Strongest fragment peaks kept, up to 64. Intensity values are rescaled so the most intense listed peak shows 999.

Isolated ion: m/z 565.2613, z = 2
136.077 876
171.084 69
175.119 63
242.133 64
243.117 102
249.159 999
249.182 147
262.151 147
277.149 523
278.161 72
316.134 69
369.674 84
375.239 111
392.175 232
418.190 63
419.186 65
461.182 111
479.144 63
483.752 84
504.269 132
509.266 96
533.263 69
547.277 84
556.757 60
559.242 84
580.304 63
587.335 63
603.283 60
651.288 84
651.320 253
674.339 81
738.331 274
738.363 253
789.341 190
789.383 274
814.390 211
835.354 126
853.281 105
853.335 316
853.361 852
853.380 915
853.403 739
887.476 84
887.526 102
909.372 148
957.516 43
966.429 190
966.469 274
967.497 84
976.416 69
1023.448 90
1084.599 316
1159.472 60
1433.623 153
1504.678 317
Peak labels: y1 = 175.119, y2 = 262.151, y3 = 375.239, y4 = 504.269, y5 = 651.320, y6 = 738.331, y6 2+ = 369.674, y7 = 853.380, y8 = 966.469, b2 = 277.149, b3 = 392.175, y6-CH4SO = 674.339, y7-CH4SO = 789.383, y7-H2O = 835.354, y7-H2O 2+ = 418.190, a2 = 249.159, precursor-CH4SO 2+ = 533.263, precursor-NH3 2+ = 556.757, int(DSM[Oxidation]E) = 479.144, Y immonium = 136.077
Peptide call: YLDSM[Oxidation]EISR
Certainty: very strong
Calculated mass: 1128.5121 Da
Precursor error: -3.6 ppm
Intensity explained: 50%
Cleavages seen: 8 of 8
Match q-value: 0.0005
Protein: CWH43-like N-terminal domain-containing protein (T265_03529, A0A075A2Y1)
Residues: 245-253
Organism: Opisthorchis viverrini
Observed mass: 1128.508 Da
Residues the ladder does not order: none

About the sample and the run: The specimen is from Opisthorchis viverrini. Sample details: material: 120k extracellular vesicles from adult worm excretory/secretory products; medium: RPMI 1640 with 1% glucose; extract: intravesicular cargo proteins (sonication release); fraction: gel slice 3. The protease here was trypsin. Instrument: TripleTOF 6600.